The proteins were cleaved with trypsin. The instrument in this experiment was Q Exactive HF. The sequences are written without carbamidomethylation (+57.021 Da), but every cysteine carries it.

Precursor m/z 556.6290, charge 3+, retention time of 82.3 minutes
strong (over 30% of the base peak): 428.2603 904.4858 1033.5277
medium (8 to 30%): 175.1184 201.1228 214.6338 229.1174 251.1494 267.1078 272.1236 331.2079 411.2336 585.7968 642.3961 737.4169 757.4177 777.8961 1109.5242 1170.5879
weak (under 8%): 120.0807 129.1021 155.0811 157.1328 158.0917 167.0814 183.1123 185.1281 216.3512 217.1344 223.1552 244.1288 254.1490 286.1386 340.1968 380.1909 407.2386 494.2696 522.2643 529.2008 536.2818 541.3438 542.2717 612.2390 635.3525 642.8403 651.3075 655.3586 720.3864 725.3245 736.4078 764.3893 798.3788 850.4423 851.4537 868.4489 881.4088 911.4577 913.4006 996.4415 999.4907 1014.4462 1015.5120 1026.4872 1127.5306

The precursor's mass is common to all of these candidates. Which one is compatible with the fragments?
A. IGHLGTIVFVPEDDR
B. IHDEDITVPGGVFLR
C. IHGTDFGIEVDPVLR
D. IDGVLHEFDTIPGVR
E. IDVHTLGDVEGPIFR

IDGVLHEFDTIPGVR, listed as D. Count the b and y ions that match: 2 for A, 3 for B, 3 for C, 20 for D and 6 for E.

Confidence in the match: high, 99%
Peaks accounted for: y(4) 428.2603, y(9) 1033.5277, y(8) 904.4858, y(6) 642.3961, y(4)-NH3 411.2336, y(10) 1170.5879, y(10)++ 585.7968, y(1) 175.1184, y(4)++ 214.6338, y(7) 757.4177, a(2) 201.1228, internal HE 267.1078, b(2) 229.1174, b(10)-H2O 1109.5242, y(3) 331.2079, internal LH 251.1494, internal DGV 272.1236, y(14)++ 777.8961, b(10) 1127.5306, b(9) 1026.4872, b(7) 764.3893, internal LHE 380.1909, y(13)++ 720.3864, internal HEFD 529.2008, internal PG 155.0811, y(5) 541.3438, internal GVLH 407.2386, b(3) 286.1386, y(9)-H2O 1015.5120, b(6) 635.3525, internal PGV 254.1490, F immonium 120.0807, internal LH-CO 223.1552, b(8) 911.4577, y(1)-NH3 158.0917